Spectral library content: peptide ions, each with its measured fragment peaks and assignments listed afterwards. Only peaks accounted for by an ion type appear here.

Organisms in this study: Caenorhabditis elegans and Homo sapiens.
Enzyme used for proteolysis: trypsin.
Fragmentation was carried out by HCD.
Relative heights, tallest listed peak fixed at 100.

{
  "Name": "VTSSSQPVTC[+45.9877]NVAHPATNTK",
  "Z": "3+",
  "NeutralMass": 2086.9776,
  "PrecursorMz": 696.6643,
  "peaks": {"110.072": [9, "Imm-H"],"129.102": [16, "y1-H2O"],"147.076": [9, "int(SS-CO)"],"147.113": [9, "y1"],"169.133": [38, "int(PV-CO)"],"173.128": [47, "a2"],"175.071": [20, "int(SS)"],"183.113": [23, "b2-H2O"],"197.128": [22, "int(PV)"],"198.087": [10, "int(SQ-H2O)"],"201.123": [34, "b2"],"216.098": [34, "int(SQ)"],"270.144": [17, "b3-H2O"],"298.176": [13, "int(PVT)"],"463.251": [10, "y4"],"534.289": [8, "y5"],"613.330": [8, "y6-H2O"],"631.340": [100, "y6"],"651.798": [16, "y12^2"],"660.284": [12, "int(PVTC[+45.9877]NV)"],"749.859": [37, "y14^2"],"768.399": [28, "y7"],"805.377": [9, "y15-NH3^2"],"839.435": [32, "y8"],"938.505": [11, "y9"],"1052.548": [11, "y10"],"1201.542": [16, "y11"],"1302.593": [32, "y12"],"1498.711": [25, "y14"]}
}
Confidence: 99%

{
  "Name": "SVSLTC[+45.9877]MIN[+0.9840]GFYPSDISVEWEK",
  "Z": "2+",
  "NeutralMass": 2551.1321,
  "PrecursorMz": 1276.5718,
  "peaks": {"159.113": [24, "a2"],"173.128": [12, "int(SL-CO)"],"187.108": [25, "b2"],"201.123": [12, "int(SL)"],"251.052": [16, "int(TC[+45.9877])"],"256.129": [31, "b3-H2O"],"258.145": [14, "y2-H2O"],"274.139": [25, "b3"],"276.155": [15, "y2"],"284.160": [21, "int(SLT-H2O)"],"300.119": [23, "int(PSD)"],"302.171": [18, "int(SLT)"],"369.213": [17, "b4-H2O"],"382.092": [14, "int(TC[+45.9877]M)"],"413.202": [17, "int(PSDI)"],"462.234": [31, "y3"],"470.260": [13, "b5-H2O"],"573.266": [13, "y4-H2O"],"591.276": [43, "y4"],"619.256": [18, "b6-H2O"],"690.345": [18, "y5"],"750.296": [15, "b7-H2O"],"777.376": [50, "y6"],"890.460": [33, "y7"],"1005.488": [10, "y8"],"1189.572": [100, "y10"],"1352.636": [31, "y11"],"1499.700": [10, "y12"],"1556.725": [25, "y13"],"1671.753": [52, "y14"],"1784.836": [15, "y15"]}
}
Confidence: 99%

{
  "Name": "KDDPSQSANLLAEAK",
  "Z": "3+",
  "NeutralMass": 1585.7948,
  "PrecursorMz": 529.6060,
  "peaks": {"129.103": [81, "y1-H2O"],"130.087": [25, "y1-NH3"],"147.113": [42, "y1"],"157.134": [31, "int(LA-CO)"],"185.129": [33, "int(LA)"],"200.140": [37, "y2-H2O"],"201.087": [21, "int(AE)"],"218.150": [88, "y2"],"226.119": [22, "b2-H2O"],"228.135": [73, "int(NL)"],"244.129": [20, "b2"],"299.172": [59, "int(ANL)"],"314.171": [26, "int(LAE)"],"329.182": [29, "y3-H2O"],"347.193": [27, "y3"],"359.156": [53, "b3"],"370.664": [30, "b7-H2O^2"],"412.255": [26, "int(ANLL)"],"418.230": [100, "y4"],"525.231": [35, "b5-H2O"],"531.314": [86, "y5"],"543.240": [38, "b5"],"644.398": [32, "y6"],"671.297": [30, "b6"],"740.320": [36, "b7-H2O"],"741.413": [38, "y7-NH3"],"758.331": [21, "b7"],"758.440": [66, "y7"],"829.368": [28, "b8"],"916.510": [20, "y9"],"943.411": [32, "b9"]}
}
Confidence: 99%

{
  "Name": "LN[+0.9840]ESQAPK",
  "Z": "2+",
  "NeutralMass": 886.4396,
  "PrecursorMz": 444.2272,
  "peaks": {"129.103": [9, "y1-H2O"],"130.086": [5, "y1-NH3"],"147.113": [13, "y1"],"169.097": [1, "int(AP)"],"199.071": [7, "int(ES-H2O)"],"200.103": [2, "int(QA)"],"216.098": [11, "int(SQ)"],"217.082": [10, "int(ES)"],"226.155": [12, "y2-H2O"],"229.119": [13, "b2"],"244.166": [71, "y2"],"245.077": [12, "int(N[+0.9840]E)"],"287.135": [6, "int(SQA)"],"314.099": [4, "int(N[+0.9840]ES-H2O)"],"315.203": [25, "y3"],"332.109": [4, "int(N[+0.9840]ES)"],"416.177": [1, "int(ESQA)"],"425.251": [2, "y4-H2O"],"426.234": [5, "y4-NH3"],"460.168": [6, "int(N[+0.9840]ESQ)"],"530.294": [29, "y5"],"641.326": [4, "y6-H2O"],"659.336": [22, "y6"],"756.351": [7, "y7-H2O"],"757.336": [8, "y7-NH3"],"774.362": [100, "y7"]}
}
Confidence: 99%